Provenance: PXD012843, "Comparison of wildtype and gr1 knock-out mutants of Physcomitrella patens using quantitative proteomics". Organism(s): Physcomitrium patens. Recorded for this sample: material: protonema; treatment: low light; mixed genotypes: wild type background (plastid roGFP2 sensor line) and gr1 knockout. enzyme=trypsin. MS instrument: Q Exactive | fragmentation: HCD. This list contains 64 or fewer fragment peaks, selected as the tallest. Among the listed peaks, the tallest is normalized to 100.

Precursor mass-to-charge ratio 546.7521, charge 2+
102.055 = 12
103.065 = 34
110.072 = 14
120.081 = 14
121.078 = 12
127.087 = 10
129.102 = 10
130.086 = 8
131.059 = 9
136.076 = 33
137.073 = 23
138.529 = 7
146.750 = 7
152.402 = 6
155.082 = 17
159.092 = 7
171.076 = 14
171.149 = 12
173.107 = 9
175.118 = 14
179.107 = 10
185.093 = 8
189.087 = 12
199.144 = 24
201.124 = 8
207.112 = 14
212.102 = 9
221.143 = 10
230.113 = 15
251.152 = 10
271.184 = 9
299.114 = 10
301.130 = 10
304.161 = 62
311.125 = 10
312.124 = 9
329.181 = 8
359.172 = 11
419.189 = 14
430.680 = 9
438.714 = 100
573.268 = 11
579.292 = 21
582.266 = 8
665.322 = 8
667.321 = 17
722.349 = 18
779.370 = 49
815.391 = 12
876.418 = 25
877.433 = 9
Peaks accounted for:
438.714	y(8)²⁺
304.161	y(2)
779.370	y(7)
876.418	y(8)
722.349	y(6)
175.118	y(1)
120.081	imm. F
419.189	y(3)
102.055	a(1)
189.087	a(2)
359.172	internal PGGF
573.268	internal PGGFVD
212.102	internal PGG
665.322	y(5)
Possible identities:
1. ESPGGFVDER	99%
Calculated monoisotopic mass: 1091.4884 Da
Error: +1.2 ppm
Share of listed intensity explained: 44%
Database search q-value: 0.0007
Species: Physcomitrium patens
Neutral mass: 1091.490 Da
Residues whose order the peaks leave open: E1-S2, F6-V7